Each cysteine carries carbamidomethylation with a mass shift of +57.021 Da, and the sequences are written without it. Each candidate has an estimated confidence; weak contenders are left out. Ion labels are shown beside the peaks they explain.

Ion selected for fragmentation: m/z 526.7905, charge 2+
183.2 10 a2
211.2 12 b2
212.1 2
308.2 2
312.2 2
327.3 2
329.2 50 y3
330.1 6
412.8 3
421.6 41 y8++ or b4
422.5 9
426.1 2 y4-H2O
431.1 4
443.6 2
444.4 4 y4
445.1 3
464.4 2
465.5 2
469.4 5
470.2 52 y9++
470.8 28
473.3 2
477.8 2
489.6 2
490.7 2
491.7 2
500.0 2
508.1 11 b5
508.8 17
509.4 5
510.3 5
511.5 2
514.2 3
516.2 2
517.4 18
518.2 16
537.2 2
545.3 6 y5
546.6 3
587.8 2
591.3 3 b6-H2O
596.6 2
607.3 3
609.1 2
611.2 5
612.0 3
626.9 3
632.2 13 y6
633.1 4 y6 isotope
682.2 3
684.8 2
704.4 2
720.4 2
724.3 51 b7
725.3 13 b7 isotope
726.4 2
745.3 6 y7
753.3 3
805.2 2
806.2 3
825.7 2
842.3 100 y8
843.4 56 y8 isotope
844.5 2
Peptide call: LPPLSTDPGR 99%
Mods: none; Theoretical neutral mass: 1051.5662 Da; Error: +0.2 ppm; Explained intensity: 68%; Bond coverage: 7 of 9; Source protein: Thylakoid lumenal 17.4 kDa protein, chloroplastic (KP509_38G025800, A0A8T2Q334); Position in protein: 92-101; Organism: Ceratopteris richardii; Neutral mass: 1051.566 Da; Order not fixed by the main ion series: P8-R10

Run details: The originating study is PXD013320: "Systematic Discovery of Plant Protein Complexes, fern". organism=Ceratopteris richardii. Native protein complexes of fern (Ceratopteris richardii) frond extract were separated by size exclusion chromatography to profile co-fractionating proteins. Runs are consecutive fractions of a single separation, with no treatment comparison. Conditions of this sample: run type: fraction series; material: frond extract; extract: native extract, size exclusion chromatography. enzyme=trypsin. Acquired on Orbitrap Fusion. Fragment tolerance: 0.5 m/z.